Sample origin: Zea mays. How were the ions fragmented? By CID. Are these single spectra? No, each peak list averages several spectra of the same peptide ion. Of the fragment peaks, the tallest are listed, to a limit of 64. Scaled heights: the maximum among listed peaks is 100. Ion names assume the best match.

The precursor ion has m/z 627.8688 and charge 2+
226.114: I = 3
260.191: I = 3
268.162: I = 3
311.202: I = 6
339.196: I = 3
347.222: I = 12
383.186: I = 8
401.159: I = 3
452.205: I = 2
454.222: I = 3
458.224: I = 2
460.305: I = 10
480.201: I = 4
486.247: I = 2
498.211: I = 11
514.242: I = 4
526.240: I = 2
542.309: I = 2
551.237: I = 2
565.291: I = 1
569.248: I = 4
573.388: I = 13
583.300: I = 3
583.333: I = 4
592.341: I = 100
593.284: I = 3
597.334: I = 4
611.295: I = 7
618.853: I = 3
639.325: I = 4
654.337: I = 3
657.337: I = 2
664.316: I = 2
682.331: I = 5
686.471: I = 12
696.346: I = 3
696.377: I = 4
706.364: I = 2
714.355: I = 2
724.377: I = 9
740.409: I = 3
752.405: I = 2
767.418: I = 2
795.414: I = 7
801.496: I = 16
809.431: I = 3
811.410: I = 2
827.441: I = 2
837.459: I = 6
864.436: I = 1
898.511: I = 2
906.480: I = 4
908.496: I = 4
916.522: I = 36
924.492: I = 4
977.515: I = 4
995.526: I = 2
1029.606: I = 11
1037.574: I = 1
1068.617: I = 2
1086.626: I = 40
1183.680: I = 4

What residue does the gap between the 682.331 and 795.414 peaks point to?
Subtraction gives 113.083, which matches the residue mass of leucine or isoleucine (L/I) (113.084).

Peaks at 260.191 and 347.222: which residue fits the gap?
Peak-to-peak difference 87.031; matches serine (S), residue mass 87.032.

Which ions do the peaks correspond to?
226.114 -> b3+ | 260.191 -> y2+ | 268.162 -> int(PGL) | 311.202 -> a4+ | 339.196 -> b4+ | 347.222 -> y3+ | 383.186 -> int(PGLD) | 401.159 -> int(GLDD) | 454.222 -> b5+ | 460.305 -> y4+ | 498.211 -> int(PGLDD) | 551.237 -> b6-H2O+ | 569.248 -> b6+ | 573.388 -> y5+ | 583.333 -> y11-H2O++ | 592.341 -> y11++ | 611.295 -> int(PGLDDI) | 618.853 -> parent-H2O++ | 654.337 -> a7+ | 664.316 -> b7-H2O+ | 682.331 -> b7+ | 686.471 -> y6+ | 767.418 -> a8+ | 795.414 -> b8+ | 801.496 -> y7+ | 898.511 -> y8-H2O+ | 908.496 -> b9+ | 916.522 -> y8+ | 977.515 -> b10-H2O+ | 995.526 -> b10+ | 1029.606 -> y9+ | 1068.617 -> y10-H2O+ | 1086.626 -> y10+ | 1183.680 -> y11+

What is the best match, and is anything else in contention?
APGLDDILLSLK (confident)

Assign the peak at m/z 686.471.
m/z 686.471 represents y6+, namely the last 6 residues (ILLSLK), charge 1+.